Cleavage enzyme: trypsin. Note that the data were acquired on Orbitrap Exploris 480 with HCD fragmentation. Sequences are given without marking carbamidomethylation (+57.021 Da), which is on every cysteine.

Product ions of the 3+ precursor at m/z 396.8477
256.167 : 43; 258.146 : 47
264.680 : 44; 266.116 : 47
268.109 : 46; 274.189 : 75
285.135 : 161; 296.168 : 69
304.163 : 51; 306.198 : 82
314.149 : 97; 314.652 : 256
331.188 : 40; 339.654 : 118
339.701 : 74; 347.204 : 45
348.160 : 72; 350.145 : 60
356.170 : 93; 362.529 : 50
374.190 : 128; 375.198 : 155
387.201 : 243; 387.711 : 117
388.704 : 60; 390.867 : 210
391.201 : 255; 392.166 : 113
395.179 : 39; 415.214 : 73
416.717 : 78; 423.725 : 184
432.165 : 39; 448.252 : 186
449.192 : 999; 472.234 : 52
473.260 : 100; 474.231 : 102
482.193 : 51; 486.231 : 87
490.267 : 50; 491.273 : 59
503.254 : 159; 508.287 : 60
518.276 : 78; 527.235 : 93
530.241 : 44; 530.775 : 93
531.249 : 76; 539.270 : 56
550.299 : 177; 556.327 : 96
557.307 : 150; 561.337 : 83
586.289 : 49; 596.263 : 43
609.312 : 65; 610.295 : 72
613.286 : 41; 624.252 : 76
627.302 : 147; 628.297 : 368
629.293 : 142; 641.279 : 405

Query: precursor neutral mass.
Taking the proton mass 1.00728 off the m/z and then multiplying by 3 gives 1187.521 Da.

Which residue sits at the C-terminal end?
Arginine (R).

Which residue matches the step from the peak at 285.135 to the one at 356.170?
Delta = 71.035; match: alanine (A) (residue mass 71.037).

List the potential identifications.
1) FHAGNNVGCGR (firm, 99%)

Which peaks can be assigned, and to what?
285.135 [b2], 356.170 [b3], 395.179 [b4-H2O], 432.165 [y4-NH3], 449.192 [y4], 527.235 [b5], 613.286 [a6], 624.252 [b6-NH3], 641.279 [b6]

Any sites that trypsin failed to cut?
No, none.

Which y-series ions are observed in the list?
y4.

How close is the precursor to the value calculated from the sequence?
The theoretical m/z is 396.8491, which gives an error of -3.5 ppm.

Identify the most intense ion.
The signal at m/z 449.192 corresponds to y4, namely the last 4 residues (GCGR), charge 1+.